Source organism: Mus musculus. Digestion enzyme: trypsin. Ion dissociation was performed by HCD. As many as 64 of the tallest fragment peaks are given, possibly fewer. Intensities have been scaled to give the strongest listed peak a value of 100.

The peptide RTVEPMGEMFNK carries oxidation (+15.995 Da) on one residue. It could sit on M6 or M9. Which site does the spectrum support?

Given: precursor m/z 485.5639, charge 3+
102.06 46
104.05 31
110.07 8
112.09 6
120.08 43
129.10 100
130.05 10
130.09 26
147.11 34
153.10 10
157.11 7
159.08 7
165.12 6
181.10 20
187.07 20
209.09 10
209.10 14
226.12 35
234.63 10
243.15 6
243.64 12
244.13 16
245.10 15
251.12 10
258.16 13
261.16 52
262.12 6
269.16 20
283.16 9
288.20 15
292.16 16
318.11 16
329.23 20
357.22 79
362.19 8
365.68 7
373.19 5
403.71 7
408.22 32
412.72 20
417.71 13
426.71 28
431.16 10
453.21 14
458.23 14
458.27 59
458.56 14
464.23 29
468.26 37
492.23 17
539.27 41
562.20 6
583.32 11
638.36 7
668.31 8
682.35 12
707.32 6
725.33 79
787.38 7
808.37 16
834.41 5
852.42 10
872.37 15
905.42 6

Modification at M6 explains y4 at 539.27, y5 at 668.31 and y6 at 725.33; modification at M9 does not. The modification lies on M6, hence RTVEPM(+15.99)GEMFNK.

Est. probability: 0.99
Peak annotations: 102.06 (E immonium), 104.05 (M immonium), 112.09 (R-NH3 immonium), 120.08 (F immonium), 129.10 (y1-H2O), 130.09 (y1-NH3), 147.11 (y1), 159.08 (internal-GE-CO), 187.07 (internal-GE), 234.63 (b4-H2O²⁺), 243.15 (y2-H2O), 243.64 (b4²⁺), 244.13 (y2-NH3), 245.10 (internal-PM(+15.99)), 258.16 (b2), 261.16 (y2), 262.12 (internal-FN), 283.16 (b5-H2O²⁺), 292.16 (b5²⁺), 318.11 (internal-GEM), 329.23 (a3), 357.22 (b3), 365.68 (b6²⁺), 408.22 (y3), 431.16 (internal-EPM(+15.99)G), 464.23 (parent-CH4SO³⁺), 468.26 (b4-H2O), 539.27 (y4), 562.20 (internal-PM(+15.99)GEM), 583.32 (b5), 668.31 (y5), 707.32 (y6-H2O), 725.33 (y6), 787.38 (b7), 808.37 (y7-CH4SO), 852.42 (b8-CH4SO), 872.37 (y7), 905.42 (y8-CH4SO)